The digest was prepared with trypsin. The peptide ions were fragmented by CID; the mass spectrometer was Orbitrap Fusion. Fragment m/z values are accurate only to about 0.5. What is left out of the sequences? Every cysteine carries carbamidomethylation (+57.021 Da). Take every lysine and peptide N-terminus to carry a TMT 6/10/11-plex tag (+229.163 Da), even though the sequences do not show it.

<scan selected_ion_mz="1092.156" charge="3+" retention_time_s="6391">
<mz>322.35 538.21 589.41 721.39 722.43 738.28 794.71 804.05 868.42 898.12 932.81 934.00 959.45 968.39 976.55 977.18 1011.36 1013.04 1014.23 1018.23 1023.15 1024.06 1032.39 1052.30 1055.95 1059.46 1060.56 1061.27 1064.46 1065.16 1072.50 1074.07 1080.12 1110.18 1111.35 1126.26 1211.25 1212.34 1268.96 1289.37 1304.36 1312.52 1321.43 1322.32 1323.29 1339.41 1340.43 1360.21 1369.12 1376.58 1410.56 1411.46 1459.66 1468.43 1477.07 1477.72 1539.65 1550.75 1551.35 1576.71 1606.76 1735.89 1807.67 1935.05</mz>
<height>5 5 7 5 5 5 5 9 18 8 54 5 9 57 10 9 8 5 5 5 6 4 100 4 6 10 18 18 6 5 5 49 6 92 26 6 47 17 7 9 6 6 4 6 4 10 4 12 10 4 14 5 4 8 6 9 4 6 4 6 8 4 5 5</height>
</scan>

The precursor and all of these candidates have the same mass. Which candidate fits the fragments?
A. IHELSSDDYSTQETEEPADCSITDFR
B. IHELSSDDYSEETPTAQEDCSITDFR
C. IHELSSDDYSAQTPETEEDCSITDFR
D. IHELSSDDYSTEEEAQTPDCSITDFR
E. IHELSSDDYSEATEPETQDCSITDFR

D
b and y ions matched: 16 for A, 19 for B, 15 for C, 28 for D and 17 for E.

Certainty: 0.99
Annotation:
  538.21 y4
  722.43 b4
  738.28 y6
  804.05 b12++
  868.42 b13++
  898.12 y7
  932.81 b14++
  959.45 b15-H2O++
  968.39 b15++
  1011.36 b7
  1013.04 y8
  1032.39 b16++
  1110.18 y9
  1111.35 y9 iso1
  1126.26 b8
  1211.25 y10
  1212.34 y10 iso1
  1268.96 b20++
  1289.37 b9
  1312.52 b21++
  1321.43 y11-H2O
  1322.32 y11-NH3
  1323.29 y11-NH3 iso1
  1339.41 y11
  1340.43 y11 iso1
  1360.21 b22-H2O++
  1369.12 b22++
  1376.58 b10
  1410.56 y12 or b23-H2O++
  1477.07 b24++
  1539.65 y13
  1550.75 b25++